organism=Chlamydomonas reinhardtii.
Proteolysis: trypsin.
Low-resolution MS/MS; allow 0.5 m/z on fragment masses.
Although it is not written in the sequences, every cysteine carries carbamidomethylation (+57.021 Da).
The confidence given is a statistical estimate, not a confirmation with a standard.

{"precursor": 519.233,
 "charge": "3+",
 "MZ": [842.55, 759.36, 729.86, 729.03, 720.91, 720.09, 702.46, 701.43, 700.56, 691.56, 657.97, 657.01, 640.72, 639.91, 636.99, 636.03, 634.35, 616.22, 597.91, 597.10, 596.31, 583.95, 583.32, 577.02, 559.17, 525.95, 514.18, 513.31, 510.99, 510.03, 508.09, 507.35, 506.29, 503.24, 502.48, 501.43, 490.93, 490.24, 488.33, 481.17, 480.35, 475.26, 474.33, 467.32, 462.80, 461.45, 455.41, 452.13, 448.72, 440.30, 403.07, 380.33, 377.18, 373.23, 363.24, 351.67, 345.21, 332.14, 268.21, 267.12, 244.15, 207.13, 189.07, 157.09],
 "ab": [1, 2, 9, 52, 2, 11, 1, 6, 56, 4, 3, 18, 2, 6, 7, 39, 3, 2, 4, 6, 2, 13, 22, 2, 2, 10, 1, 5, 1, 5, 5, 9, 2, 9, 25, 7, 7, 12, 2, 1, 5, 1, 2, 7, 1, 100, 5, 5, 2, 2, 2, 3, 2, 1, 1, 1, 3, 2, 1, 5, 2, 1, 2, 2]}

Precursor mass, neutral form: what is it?
1554.677 Da, found by subtracting 1.00728 from the m/z and multiplying the difference by 3.

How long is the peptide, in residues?
The peptide has 15 residues.

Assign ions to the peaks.
y(3) +MAR (377.18) | y(7) (759.36) | y(7)^2+ (380.33) | y(9)^2+ +GY (490.24) | y(10)^2+ +A (525.95) | y(11)^2+ +D (583.32) | y(12)^2+ +F (657.01) | y(13)^2+ +S (700.56) | y(14)^2+ +G (729.03) | b(5) (506.29) | b(7) +AG (634.35) | y(14)-H2O^2+ (720.09)

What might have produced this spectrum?
VGSFDAGYGSTHMAR
Estimated probability: 99%

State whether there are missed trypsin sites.
Zero.

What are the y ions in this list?
y3, y7, y9, y10, y11, y12, y13 and y14.

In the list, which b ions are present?
b5 and b7.